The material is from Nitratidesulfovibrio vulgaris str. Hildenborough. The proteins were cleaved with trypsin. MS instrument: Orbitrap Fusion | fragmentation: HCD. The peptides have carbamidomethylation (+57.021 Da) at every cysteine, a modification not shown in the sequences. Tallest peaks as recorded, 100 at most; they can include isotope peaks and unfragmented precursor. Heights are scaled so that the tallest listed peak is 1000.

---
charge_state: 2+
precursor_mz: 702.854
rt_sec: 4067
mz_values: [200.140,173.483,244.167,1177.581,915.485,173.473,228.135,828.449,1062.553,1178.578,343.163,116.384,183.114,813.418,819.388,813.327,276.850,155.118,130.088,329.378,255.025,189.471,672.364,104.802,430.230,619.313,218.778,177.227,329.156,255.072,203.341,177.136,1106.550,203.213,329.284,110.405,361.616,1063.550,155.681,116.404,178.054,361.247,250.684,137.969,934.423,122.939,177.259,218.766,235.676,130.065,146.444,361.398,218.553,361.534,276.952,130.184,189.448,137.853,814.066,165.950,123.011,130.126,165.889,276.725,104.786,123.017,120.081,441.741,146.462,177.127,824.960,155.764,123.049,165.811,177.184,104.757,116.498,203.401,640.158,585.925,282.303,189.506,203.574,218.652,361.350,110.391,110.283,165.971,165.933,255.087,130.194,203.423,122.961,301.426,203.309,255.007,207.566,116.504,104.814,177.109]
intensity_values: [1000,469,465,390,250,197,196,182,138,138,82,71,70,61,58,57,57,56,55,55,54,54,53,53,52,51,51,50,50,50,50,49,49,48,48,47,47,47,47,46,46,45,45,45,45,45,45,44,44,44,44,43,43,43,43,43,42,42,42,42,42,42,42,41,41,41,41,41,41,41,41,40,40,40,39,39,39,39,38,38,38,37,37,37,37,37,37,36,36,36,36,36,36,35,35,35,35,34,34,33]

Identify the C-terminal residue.
K, lysine.

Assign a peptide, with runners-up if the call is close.
NIDFSGVLEADPK (99%)

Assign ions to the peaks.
[(120.081, "imm. F"), (130.088, "y(1)-NH3"), (200.140, "a(2)"), (228.135, "b(2)"), (244.167, "y(2)"), (343.163, "b(3)"), (430.230, "y(4)"), (672.364, "y(6)"), (828.449, "y(8)"), (915.485, "y(9)"), (1062.553, "y(10)"), (1063.550, "y(10)+i"), (1177.581, "y(11)"), (1178.578, "y(11)+i")]

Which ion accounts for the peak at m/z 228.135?
m/z 228.135 is b(2): the first 2 residues (NI), charge 1+.